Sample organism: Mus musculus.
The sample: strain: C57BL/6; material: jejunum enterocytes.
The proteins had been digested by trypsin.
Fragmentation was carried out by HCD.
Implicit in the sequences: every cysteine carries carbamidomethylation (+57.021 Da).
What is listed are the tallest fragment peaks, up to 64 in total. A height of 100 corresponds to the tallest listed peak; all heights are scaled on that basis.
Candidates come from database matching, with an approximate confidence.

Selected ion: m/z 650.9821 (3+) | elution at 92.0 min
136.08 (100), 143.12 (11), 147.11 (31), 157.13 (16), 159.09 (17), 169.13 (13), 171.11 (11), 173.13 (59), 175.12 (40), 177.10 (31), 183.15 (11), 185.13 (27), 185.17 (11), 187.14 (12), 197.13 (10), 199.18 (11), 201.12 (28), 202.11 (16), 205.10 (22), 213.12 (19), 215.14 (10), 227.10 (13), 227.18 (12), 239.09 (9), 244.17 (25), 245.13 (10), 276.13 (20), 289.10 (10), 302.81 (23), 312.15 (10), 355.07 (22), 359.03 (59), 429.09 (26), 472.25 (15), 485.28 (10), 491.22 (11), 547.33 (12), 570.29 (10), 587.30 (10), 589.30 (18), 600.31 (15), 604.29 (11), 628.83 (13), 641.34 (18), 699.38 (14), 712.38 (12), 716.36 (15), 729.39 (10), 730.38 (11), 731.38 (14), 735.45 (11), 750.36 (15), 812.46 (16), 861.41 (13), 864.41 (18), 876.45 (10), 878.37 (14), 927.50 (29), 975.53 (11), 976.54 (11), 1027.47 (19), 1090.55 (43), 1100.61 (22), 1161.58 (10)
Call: GFAVMALAYYNYDDLPK
Certainty: 99%
PTMs: none
Elemental formula: C92H131N19O26S
Bonds covered: 8 of 16
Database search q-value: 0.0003
Precursor neutral mass: 1949.924 Da
Order taken from the database: G1-F2, V4-Y9, D13-L15
Ion assignments:
* 136.08 = imm(Y)
* 177.10 = a2
* 147.11 = y1
* 244.17 = y2
* 205.10 = b2
* 276.13 = b3
* 1027.47 = y8
* 864.41 = y7
* 750.36 = y6
* 587.30 = y5